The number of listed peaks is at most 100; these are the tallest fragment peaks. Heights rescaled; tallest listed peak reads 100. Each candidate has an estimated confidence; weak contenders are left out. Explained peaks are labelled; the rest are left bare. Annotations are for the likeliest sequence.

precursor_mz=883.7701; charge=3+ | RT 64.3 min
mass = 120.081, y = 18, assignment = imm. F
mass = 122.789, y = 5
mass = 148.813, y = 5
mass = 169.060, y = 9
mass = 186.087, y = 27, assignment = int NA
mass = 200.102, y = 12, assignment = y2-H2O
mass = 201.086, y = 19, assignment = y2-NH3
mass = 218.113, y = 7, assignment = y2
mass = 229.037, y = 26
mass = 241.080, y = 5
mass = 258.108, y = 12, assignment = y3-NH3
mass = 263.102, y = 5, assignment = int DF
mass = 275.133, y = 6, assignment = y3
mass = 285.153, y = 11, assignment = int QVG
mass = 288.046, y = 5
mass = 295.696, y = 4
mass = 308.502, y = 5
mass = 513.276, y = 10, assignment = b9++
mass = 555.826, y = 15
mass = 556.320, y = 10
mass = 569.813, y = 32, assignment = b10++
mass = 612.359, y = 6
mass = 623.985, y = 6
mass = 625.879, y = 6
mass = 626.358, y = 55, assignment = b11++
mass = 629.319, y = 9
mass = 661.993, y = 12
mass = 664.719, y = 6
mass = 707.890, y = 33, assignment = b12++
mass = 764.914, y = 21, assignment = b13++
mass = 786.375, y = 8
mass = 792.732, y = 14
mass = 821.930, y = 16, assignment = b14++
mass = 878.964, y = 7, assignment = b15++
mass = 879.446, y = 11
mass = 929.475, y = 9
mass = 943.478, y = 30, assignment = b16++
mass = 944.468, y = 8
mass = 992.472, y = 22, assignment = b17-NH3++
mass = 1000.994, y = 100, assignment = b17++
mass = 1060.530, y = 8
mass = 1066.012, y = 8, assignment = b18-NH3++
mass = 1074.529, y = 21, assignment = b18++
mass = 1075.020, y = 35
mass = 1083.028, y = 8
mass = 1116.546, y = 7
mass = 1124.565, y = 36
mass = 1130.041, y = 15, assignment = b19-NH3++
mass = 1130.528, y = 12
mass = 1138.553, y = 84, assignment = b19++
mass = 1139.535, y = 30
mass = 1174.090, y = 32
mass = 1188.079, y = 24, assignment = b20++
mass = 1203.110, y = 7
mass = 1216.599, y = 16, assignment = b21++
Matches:
* IRTSRPENAIIYNNNEDFQVGQA (99%)
Calculated mass: 2648.2943 Da
Explained intensity: 63%
Backbone bonds with an ion: 13 of 22
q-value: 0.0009
Species: Homo sapiens
Neutral mass: 2648.288 Da
Cleavage: one end was not made by the enzyme

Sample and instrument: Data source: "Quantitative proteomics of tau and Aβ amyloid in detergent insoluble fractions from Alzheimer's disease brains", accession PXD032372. Taxon: Homo sapiens. Sample conditions: material: frontal cortex; clinical group: Alzheimer's disease. Cleavage enzyme: Lys-N. For these measurements the instrument was Orbitrap Eclipse and fragmentation was done by HCD.